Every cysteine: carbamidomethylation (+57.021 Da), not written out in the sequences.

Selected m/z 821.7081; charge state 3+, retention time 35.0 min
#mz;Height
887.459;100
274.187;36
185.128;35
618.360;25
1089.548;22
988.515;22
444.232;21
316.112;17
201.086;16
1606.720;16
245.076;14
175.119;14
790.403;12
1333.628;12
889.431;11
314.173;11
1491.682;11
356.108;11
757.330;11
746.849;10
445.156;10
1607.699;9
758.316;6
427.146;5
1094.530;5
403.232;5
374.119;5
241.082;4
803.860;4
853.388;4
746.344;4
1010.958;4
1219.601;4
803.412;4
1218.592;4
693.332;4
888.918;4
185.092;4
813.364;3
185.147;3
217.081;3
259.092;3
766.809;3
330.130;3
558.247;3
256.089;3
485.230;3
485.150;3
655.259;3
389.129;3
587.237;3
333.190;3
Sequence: LAEEDEAVDGTDETTPGDSKEVR
Match probability: 99%
Theoretical neutral mass: 2462.0933 Da | Intensity explained: 84% | Backbone bonds with an ion: 18 of 22 | Species: Dreissena polymorpha
Ions assigned:
| m/z | ion |
|---|---|
| 175.119 | y1+ |
| 185.128 | b2+ |
| 201.086 | int. AE |
| 217.081 | int. TD |
| 241.082 | int. EE-H2O |
| 245.076 | int. ED |
| 259.092 | int. EE |
| 274.187 | y2+ |
| 314.173 | b3+ |
| 316.112 | int. DEA |
| 330.130 | int. AEE |
| 356.108 | int. EED-H2O |
| 374.119 | int. EED |
| 389.129 | int. DGTD |
| 403.232 | y3+ |
| 444.232 | y8++ |
| 445.156 | int. AEED |
| 558.247 | b5+ |
| 618.360 | y5+ |
| 746.344 | y14++ |
| 758.316 | b7+ |
| 790.403 | y7+ |
| 803.860 | y15++ |
| 853.388 | y16++ |
| 887.459 | y8+ |
| 888.918 | y17++ |
| 988.515 | y9+ |
| 1010.958 | y19++ |
| 1089.548 | y10+ |
| 1218.592 | y11+ |
| 1219.601 | y11+ isotope |
| 1333.628 | y12+ |
| 1491.682 | y14+ |
| 1606.720 | y15+ |

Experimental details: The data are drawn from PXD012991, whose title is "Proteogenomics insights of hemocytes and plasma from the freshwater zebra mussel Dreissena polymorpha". Sample origin: Dreissena polymorpha. Enzyme used for proteolysis: trypsin. Run on Q Exactive.